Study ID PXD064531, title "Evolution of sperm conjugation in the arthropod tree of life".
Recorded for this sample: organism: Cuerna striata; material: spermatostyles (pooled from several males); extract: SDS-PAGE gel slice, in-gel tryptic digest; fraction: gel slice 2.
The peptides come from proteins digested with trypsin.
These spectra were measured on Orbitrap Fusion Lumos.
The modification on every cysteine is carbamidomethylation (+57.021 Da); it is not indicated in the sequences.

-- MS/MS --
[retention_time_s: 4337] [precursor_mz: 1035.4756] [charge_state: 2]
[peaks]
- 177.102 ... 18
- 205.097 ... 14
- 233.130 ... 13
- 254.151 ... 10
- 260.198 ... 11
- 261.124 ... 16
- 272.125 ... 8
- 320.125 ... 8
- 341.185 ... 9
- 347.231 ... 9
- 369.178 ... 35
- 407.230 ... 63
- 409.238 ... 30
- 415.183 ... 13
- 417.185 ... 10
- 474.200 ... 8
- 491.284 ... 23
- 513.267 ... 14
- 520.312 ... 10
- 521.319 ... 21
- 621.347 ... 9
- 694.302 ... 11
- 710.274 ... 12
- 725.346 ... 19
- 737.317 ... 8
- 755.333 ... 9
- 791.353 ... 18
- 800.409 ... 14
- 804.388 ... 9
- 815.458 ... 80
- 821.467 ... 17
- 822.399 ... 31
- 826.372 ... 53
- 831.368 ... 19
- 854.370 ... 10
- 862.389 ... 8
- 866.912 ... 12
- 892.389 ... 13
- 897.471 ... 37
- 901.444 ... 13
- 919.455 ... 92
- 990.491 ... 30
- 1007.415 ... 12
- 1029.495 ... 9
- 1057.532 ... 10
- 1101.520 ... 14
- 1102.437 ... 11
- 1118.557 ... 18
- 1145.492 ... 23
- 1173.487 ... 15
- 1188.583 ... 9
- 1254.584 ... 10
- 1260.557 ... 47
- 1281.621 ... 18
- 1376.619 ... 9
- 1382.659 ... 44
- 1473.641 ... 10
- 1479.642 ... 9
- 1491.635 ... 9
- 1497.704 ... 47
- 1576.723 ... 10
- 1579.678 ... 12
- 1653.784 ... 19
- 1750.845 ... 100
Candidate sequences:
1) GFDPGVDTYQAPPPDGSSLK plus a sodium ion in place of a proton (+21.982 Da), site not determined (confidence 90%)
From protein: aconitate hydratase (g.37025, A0A1B6G2I2)
Protein positions: 309-328
Precursor neutral mass: 2068.937 Da
Fragment assignments:
y2: 260.198
y3: 347.231
y5: 491.284
y7: 725.346
y8: 822.399
y9: 919.455
y10: 990.491
y11: 1118.557
y12: 1281.621
y13: 1382.659
y14: 1497.704
y16: 1653.784
y17: 1750.845
b2: 205.097
b3: 320.125
b4: 417.185
b5: 474.200
b15: 1579.678
y8-H2O: 804.388
y9-H2O: 901.444
y11-NH3: 1101.520
y17-H2O++: 866.912
a2: 177.102
internal PGV: 254.151
internal GVD: 272.125
internal DPGV: 369.178